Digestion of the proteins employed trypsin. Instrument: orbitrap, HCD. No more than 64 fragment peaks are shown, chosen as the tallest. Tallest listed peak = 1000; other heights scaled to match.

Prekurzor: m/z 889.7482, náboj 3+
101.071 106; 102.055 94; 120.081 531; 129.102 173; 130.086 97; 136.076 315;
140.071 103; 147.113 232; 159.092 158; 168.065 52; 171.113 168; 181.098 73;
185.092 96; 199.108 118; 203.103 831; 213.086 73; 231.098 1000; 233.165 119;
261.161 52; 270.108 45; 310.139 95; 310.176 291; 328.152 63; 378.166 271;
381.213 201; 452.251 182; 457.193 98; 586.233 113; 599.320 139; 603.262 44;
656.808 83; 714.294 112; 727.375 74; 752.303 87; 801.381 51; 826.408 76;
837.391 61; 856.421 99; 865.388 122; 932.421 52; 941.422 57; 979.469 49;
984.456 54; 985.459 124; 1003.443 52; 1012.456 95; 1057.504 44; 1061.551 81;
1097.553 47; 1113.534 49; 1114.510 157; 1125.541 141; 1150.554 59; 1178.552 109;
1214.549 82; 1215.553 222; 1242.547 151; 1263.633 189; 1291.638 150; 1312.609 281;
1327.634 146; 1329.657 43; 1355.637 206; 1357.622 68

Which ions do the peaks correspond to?
147.11 is y1 | 310.18 is y2 | 381.21 is y3 | 452.25 is y4 | 599.32 is y5 | 727.38 is y6 | 856.42 is y7 | 985.46 is y8 | 1114.51 is y9 | 1215.55 is y10 | 1312.61 is y11 | 656.81 is y11^2+ | 231.10 is b2 | 378.17 is b3 | 1242.55 is b10 | 1355.64 is b11 | 129.10 is y1-H2O | 130.09 is y1-NH3 | 213.09 is b2-H2O | 1178.55 is b10-CH4SO | 1291.64 is b11-CH4SO | 203.10 is a2 | 1214.55 is a10 | 1327.63 is a11 | 171.11 is internal PT-CO | 181.10 is internal PT-H2O | 199.11 is internal PT | 233.17 is internal FL-CO | 261.16 is internal FL | 310.14 is internal PTE-H2O | 328.15 is internal PTE | 457.19 is internal PTEE | 586.23 is internal PTEEE | 714.29 is internal PTEEEQ | 101.07 is Imm-Q | 102.06 is Imm-E | 120.08 is Imm-F | 136.08 is Imm-Y

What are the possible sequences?
TEFLFM(+15.99)DRDALPTEEEQFAAYK
Certainty: very high